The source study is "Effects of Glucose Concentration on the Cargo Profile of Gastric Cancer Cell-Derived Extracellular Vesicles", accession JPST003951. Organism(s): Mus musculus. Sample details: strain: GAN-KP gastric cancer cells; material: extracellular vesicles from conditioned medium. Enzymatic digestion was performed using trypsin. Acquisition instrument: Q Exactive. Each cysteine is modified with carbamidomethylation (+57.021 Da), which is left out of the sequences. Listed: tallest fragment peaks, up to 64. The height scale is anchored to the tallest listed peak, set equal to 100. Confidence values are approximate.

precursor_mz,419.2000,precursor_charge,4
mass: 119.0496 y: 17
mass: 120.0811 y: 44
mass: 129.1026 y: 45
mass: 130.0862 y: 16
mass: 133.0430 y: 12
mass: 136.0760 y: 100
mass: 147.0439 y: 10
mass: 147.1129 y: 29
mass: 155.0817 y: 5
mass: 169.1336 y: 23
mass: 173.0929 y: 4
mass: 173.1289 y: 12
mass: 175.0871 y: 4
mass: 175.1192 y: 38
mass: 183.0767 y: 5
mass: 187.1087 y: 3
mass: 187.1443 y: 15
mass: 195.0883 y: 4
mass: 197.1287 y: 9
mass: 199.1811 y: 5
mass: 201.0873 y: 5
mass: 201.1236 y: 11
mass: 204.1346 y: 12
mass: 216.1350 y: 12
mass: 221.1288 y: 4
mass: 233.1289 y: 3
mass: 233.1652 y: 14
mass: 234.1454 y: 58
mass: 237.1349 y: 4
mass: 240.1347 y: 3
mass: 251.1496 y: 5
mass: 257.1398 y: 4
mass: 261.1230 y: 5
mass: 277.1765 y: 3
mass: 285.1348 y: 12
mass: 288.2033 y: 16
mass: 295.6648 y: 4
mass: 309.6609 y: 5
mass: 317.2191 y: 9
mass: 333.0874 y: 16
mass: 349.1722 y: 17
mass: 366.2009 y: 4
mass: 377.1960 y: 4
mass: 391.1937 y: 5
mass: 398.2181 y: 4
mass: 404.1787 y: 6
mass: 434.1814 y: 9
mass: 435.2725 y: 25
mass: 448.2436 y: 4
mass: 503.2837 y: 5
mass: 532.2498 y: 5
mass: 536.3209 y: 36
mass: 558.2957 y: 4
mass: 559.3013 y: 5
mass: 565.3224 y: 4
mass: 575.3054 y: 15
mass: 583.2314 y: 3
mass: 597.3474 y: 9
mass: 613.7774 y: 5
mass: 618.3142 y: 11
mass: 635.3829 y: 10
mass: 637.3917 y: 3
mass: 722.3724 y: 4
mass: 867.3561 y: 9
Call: YPVHFHLCGDVDSK
Confidence: 90%
Formula: C75H108N20O22S | Monoisotopic mass: 1672.7668 Da | Bonds covered: 6 of 13 | Observed mass: 1672.771 Da
Fragment matches: imm(F) at 120.0811, y1-H2O at 129.1026, y1-NH3 at 130.0862, imm(C(cam)) at 133.0430, imm(Y) at 136.0760, y1 at 147.1129, y3^2 at 175.0871, y2-H2O at 216.1350, a2 at 233.1289, y2 at 234.1454, b2 at 261.1230, internal-CGD at 333.0874, y3 at 349.1722, b6^2 at 391.1937, internal-FHL at 398.2181, y4 at 448.2436, b10^2 at 613.7774, internal-PVHFH at 618.3142